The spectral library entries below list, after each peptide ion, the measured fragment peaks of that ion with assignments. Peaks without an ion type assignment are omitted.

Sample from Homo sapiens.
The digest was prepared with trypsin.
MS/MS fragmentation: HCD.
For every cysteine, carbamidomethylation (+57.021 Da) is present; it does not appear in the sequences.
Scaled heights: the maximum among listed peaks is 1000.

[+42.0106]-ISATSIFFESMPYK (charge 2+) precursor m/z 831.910
    mass = 120.081, y = 961, ion = F immonium
    mass = 128.108, y = 197, ion = a(1)+
    mass = 129.103, y = 602, ion = y(1)-H2O+
    mass = 130.087, y = 120, ion = y(1)-NH3+
    mass = 136.076, y = 946, ion = Y immonium
    mass = 147.113, y = 155, ion = y(1)+
    mass = 156.103, y = 154, ion = b(1)+
    mass = 159.077, y = 147, ion = int(SA)
    mass = 183.114, y = 97, ion = int(SI-H2O)
    mass = 201.124, y = 97, ion = int(SI)
    mass = 215.140, y = 249, ion = a(2)+
    mass = 225.124, y = 736, ion = b(2)-H2O+
    mass = 233.129, y = 280, ion = int(PY-CO)
    mass = 242.114, y = 147, ion = int(SAT-H2O)
    mass = 243.135, y = 496, ion = b(2)+
    mass = 260.125, y = 132, ion = int(SAT)
    mass = 261.125, y = 214, ion = int(PY)
    mass = 296.162, y = 631, ion = b(3)-H2O+
    mass = 310.178, y = 190, ion = y(2)+
    mass = 314.173, y = 465, ion = b(3)+
    mass = 397.208, y = 174, ion = b(4)-H2O+
    mass = 407.230, y = 1000, ion = y(3)+
    mass = 415.219, y = 153, ion = b(4)+
    mass = 484.242, y = 229, ion = b(5)-H2O+
    mass = 538.271, y = 276, ion = y(4)+
    mass = 597.330, y = 146, ion = b(6)-H2O+
    mass = 625.305, y = 163, ion = y(5)+
    mass = 754.343, y = 151, ion = y(6)+
    mass = 762.397, y = 98, ion = b(7)+
    mass = 901.407, y = 163, ion = y(7)+
    mass = 1048.491, y = 296, ion = y(8)+
Estimated probability: 0.99

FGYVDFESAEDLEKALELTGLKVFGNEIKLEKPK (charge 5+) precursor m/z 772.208
    mass = 120.080, y = 365, ion = F immonium
    mass = 129.101, y = 303, ion = y(1)-H2O+
    mass = 136.074, y = 1000, ion = Y immonium
    mass = 177.101, y = 76, ion = a(2)+
    mass = 187.143, y = 55, ion = int(LT-CO)
    mass = 193.095, y = 127, ion = int(GY-CO)
    mass = 205.095, y = 170, ion = b(2)+
    mass = 215.101, y = 68, ion = int(VD)
    mass = 215.137, y = 46, ion = int(LT)
    mass = 221.090, y = 96, ion = int(GY)
    mass = 226.153, y = 86, ion = y(2)-H2O+
    mass = 235.106, y = 371, ion = int(DF-CO)
    mass = 235.142, y = 221, ion = int(YV-CO)
    mass = 244.163, y = 255, ion = y(2)+
    mass = 249.121, y = 60, ion = int(FE-CO)
    mass = 263.100, y = 175, ion = int(DF)
    mass = 263.137, y = 46, ion = int(YV)
    mass = 277.116, y = 98, ion = int(FE)
    mass = 320.158, y = 49, ion = int(GYV)
    mass = 368.157, y = 387, ion = b(3)+
    mass = 372.259, y = 63, ion = y(3)+
    mass = 378.164, y = 53, ion = int(YVD)
    mass = 392.142, y = 107, ion = int(DFE)
    mass = 403.144, y = 58, ion = int(SAED)
    mass = 439.230, y = 62, ion = a(4)+
    mass = 467.224, y = 45, ion = b(4)+
    mass = 499.320, y = 52, ion = int(KLEK)
    mass = 501.298, y = 48, ion = y(4)+
    mass = 614.381, y = 100, ion = y(5)+
    mass = 651.872, y = 64, ion = y(11)++
    mass = 701.402, y = 69, ion = y(12)++
    mass = 742.475, y = 97, ion = y(6)+
    mass = 765.452, y = 63, ion = y(13)++
    mass = 850.508, y = 56, ion = y(15)++
    mass = 901.022, y = 109, ion = y(16)++
    mass = 1000.550, y = 112, ion = y(27)+++
    mass = 1000.885, y = 228, ion = y(27)+++ M+1
    mass = 1043.565, y = 120, ion = y(28)+++
    mass = 1078.626, y = 78, ion = y(19)++
    mass = 1092.591, y = 45, ion = y(29)+++
    mass = 1114.152, y = 61, ion = y(20)++
    mass = 1114.647, y = 137, ion = y(20)++ M+1
    mass = 1155.671, y = 86, ion = y(10)+
    mass = 1302.727, y = 123, ion = y(11)+
    mass = 1401.796, y = 82, ion = y(12)+
Estimated probability: 0.99